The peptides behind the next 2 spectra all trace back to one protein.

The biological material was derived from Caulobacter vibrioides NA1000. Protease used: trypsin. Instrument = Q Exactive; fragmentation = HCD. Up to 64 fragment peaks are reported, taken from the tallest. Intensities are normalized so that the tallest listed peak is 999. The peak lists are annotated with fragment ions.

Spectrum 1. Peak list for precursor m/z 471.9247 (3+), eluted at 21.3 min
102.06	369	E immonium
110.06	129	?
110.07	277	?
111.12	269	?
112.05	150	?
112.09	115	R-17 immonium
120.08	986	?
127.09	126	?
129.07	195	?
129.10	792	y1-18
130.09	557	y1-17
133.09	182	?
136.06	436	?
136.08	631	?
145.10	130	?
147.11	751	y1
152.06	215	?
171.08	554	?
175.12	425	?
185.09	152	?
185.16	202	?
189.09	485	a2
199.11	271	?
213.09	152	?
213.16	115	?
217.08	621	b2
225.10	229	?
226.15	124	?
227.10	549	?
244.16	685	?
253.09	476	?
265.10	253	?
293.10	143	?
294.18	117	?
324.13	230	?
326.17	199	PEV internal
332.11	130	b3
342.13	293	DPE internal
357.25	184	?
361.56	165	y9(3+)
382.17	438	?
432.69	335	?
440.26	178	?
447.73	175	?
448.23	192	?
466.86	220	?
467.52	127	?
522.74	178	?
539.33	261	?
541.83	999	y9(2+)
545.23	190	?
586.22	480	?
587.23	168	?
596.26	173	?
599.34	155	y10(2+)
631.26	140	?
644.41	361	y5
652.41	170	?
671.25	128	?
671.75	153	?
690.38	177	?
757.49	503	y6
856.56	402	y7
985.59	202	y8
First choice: TDDPEVLIRVEK [confident]

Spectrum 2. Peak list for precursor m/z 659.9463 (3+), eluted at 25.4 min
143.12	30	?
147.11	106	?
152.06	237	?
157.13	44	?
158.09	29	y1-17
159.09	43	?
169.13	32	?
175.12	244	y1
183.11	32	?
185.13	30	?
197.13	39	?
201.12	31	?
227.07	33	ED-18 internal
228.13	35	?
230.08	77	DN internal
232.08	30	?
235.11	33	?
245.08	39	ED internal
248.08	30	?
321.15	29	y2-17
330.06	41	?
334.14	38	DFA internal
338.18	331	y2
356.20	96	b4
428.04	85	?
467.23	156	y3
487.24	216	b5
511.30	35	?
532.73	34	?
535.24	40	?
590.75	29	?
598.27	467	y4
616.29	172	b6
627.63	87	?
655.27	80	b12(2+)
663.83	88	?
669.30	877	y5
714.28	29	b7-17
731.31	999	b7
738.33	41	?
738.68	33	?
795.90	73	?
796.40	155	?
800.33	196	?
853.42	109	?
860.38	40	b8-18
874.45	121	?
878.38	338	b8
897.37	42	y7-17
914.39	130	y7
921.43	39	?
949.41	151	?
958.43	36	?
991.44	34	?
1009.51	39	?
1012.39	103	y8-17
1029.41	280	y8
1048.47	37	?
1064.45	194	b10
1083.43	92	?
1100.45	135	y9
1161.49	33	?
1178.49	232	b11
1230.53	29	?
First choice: RGAAMEDFADNMAMEYR [confident]

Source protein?
3-hydroxyisobutyryl-CoA hydrolase (CCNA_01414, A0A0H3C7V7).

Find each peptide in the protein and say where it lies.
TDDPEVLIRVEK (2-13), RGAAMEDFADNMAMEYR (276-292).

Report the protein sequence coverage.
29 of 350 amino acid residues (8%).